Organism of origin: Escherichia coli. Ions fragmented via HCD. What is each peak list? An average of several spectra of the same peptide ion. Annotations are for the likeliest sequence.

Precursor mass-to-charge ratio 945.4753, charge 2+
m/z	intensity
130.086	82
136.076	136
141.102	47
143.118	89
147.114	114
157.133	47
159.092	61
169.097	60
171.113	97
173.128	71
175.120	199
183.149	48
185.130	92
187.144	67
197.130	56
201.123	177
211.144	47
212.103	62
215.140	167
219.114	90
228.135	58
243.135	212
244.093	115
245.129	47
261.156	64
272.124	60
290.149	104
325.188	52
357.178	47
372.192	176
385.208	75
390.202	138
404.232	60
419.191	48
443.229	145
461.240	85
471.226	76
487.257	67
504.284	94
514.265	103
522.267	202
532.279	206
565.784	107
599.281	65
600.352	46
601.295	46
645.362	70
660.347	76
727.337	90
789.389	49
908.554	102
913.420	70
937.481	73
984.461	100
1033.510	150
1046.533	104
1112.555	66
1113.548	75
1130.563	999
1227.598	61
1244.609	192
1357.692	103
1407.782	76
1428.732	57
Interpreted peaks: 147.114 is y1, 404.232 is y3, 660.347 is y5, 789.389 is y6, 1033.510 is y8, 1130.563 is y9, 565.784 is y9++, 243.135 is b2, 390.202 is b3, 461.240 is b4, 532.279 is b5, 645.362 is b6, 130.086 is y1-NH3, 201.123 is y2-NH3, 1112.555 is y9-H2O, 372.192 is b3-H2O, 443.229 is b4-H2O, 514.265 is b5-H2O, 215.140 is a2, 504.284 is a5, 157.133 is int(AL-CO), 185.130 is int(AL), 219.114 is int(FA), 245.129 is int(PF), 261.156 is int(LF), 290.149 is int(FAA), 471.226 is int(PPFE), 599.281 is int(PPFEQ), 727.337 is int(PPFEQQ), 159.092 is Imm-W, 1113.548 is y9-H2O M+1
Leading candidate: ELFAALN[Deamidated]PPFEQQWAK 0.99
Modified residues: deamidation on N7
Intensity explained: 60%
Order not shown by the fragments: E1-L2, P9-F10, W14-A15